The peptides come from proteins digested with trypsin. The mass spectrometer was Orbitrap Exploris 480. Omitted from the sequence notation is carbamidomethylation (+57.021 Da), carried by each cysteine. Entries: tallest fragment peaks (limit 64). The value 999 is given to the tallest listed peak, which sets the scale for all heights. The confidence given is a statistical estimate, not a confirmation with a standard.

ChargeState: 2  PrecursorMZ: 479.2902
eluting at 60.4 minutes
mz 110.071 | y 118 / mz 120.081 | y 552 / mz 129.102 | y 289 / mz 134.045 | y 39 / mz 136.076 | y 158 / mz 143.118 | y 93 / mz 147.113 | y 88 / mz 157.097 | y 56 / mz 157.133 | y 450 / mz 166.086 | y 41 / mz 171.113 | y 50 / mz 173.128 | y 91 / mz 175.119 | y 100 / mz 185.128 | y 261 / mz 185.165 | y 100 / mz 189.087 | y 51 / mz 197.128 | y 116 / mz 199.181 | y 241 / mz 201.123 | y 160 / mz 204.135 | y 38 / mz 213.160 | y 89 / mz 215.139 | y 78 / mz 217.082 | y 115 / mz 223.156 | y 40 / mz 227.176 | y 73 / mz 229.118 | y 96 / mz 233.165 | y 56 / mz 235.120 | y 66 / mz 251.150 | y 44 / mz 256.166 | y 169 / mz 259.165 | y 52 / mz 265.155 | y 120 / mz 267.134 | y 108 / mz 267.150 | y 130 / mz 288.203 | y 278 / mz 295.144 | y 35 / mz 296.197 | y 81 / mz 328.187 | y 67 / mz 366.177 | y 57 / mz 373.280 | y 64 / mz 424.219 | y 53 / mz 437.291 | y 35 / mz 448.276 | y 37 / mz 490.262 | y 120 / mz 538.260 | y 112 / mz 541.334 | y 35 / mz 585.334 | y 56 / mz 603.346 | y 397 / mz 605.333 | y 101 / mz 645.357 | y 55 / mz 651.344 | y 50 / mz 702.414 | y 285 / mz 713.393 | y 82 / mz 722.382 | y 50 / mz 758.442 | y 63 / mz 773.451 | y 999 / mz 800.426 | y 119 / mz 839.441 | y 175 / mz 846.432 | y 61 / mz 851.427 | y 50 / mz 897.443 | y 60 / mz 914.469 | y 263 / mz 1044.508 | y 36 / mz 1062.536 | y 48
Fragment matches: 175.119 (y_1 +R) | 288.203 (y_2 +L) | 490.262 (y_4 +SD) | 603.346 (y_5 +L) | 702.414 (y_6 +V) | 773.451 (y_7 +A) | 185.128 (b_2 +AI) | 256.166 (b_3 +A) | 585.334 (y_5-H2O) | 157.133 (a_2)
Interpretation: AIAVLSDLR
How sure: 99%
Other contenders: none
Modified residues: none | Monoisotopic mass: 956.5655 Da | Matched intensity: 38% | Backbone bonds with an ion: 6 of 8 | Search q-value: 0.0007 | Stretches of unproven order: A1-I2, S6-D7
Probably mixed in: GTSELVEALNGYGK (3+, m/z 479.91): 147.113 (y_1) | 204.135 (y_2) | 424.219 (y_4) | 538.260 (y_5) | 651.344 (y_6) | 722.382 (y_7) | 851.427 (y_8)